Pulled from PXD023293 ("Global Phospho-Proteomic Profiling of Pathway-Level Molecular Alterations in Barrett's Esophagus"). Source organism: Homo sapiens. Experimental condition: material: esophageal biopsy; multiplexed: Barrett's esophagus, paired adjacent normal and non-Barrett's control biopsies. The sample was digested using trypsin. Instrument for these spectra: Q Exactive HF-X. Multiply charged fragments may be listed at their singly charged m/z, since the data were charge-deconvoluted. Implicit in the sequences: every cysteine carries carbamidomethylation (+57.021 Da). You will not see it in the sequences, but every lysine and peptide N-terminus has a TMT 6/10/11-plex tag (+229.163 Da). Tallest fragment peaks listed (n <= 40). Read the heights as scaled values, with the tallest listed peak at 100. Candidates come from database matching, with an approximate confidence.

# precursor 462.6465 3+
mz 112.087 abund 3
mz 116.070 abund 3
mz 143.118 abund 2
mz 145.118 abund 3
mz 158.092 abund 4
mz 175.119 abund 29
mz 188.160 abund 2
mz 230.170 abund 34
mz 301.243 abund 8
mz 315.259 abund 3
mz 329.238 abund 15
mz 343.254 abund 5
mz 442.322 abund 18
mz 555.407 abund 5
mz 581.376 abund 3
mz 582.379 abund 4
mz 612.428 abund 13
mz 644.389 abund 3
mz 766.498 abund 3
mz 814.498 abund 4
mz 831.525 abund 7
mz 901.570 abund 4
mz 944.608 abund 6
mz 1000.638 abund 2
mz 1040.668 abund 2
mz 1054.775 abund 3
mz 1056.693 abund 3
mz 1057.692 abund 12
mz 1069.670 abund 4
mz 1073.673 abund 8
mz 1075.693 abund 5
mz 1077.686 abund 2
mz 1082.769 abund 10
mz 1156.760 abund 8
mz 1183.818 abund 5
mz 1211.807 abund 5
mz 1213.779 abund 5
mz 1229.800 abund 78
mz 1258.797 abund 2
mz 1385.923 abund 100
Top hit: VLLGLKER
Assignment confidence: 99%
Precursor mass error: +0.4 ppm
Matched intensity: 66%
Observed mass: 1384.918 Da
Stretches of unproven order: L5-K6
Interpreted peaks: 112.09 imm R-NH3, 158.09 y1-NH3, 175.12 y1, 230.17 intact tag, 301.24 a1, 329.24 b1, 442.32 b2, 555.41 b3, 612.43 b4, 644.39 y3-NH3, 814.50 y5-NH3, 831.53 y5, 944.61 y6, 1040.67 y7-NH3, 1054.78 a6, 1057.69 y7, 1082.77 b6, 1183.82 a7, 1211.81 b7, 1385.92 prec